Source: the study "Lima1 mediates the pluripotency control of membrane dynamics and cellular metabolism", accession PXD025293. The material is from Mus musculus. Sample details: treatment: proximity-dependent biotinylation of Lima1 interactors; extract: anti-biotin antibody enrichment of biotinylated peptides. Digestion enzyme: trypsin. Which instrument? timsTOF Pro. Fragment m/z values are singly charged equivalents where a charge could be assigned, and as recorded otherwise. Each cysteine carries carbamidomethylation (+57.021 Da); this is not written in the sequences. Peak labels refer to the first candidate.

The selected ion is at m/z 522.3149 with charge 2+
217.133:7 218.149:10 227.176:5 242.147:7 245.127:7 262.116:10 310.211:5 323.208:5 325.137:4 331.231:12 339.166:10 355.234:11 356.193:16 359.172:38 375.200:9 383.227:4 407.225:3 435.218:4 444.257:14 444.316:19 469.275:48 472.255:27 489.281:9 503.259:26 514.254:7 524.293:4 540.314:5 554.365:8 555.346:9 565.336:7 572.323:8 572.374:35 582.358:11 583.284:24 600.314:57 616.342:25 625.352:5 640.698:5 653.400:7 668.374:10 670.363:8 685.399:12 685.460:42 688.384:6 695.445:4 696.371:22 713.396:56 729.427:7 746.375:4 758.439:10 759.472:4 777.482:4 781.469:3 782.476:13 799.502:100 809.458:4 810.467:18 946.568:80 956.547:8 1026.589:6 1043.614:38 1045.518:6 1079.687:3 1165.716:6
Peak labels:
mz,ion
218.149,y2
331.231,y3
444.316,y4
572.374,y5
685.460,y6
799.502,y7
946.568,y8
245.127,b2
359.172,b3
472.255,b4
600.314,b5
713.396,b6
555.346,y5-NH3
782.476,y7-NH3
583.284,b5-NH3
696.371,b6-NH3
809.458,b7-NH3
217.133,a2
444.257,a4
685.399,a6
1043.614,parent
227.176,LI internal
242.147,LQ internal
262.116,FN internal
355.234,LQL internal
356.193,NLQ internal
375.200,FNL internal
469.275,NLQL internal
503.259,FNLQ internal
Top hit: PFNLQLIAK
Certainty: very high
Lower-ranked matches: none close
Modified residues: none; Monoisotopic mass: 1042.6175 Da; Mass error: -2.2 ppm; Intensity explained: 76%; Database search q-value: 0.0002; Precursor neutral mass: 1042.615 Da; Termini: one end was not made by the enzyme; Order not fixed by the main ion series: A8-K9